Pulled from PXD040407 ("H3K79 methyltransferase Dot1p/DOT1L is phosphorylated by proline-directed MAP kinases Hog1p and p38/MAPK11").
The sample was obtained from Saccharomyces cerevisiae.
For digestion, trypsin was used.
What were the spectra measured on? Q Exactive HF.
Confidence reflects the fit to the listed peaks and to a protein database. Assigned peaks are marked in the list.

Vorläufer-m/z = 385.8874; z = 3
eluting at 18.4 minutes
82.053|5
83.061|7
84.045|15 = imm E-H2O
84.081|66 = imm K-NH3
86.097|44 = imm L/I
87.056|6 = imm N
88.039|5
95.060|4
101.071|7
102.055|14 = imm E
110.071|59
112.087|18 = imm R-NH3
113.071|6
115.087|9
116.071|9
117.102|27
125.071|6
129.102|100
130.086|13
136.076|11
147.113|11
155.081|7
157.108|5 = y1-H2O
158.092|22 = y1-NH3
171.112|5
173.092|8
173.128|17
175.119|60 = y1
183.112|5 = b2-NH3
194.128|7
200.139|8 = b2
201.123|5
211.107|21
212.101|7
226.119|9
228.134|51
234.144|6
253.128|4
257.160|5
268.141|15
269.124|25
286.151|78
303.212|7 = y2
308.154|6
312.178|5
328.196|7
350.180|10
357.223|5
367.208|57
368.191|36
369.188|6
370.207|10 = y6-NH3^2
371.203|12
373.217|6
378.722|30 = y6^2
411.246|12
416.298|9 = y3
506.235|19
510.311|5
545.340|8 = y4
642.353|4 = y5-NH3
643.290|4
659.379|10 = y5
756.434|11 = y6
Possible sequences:
  AKEAPNELKR 0.99
Molecular formula: C49H86N16O16
Error: -0.3 ppm
Bond coverage: 7 of 9
From protein: MAP-homologous protein 1 (MHP1, P43638)
Location: 565-574
Observed mass: 1154.640 Da
Apparently also in the isolation window: RYADHVVHR [z=3] - y2 312.178, y3 411.246, b4 506.235, y4 510.311, b5 643.290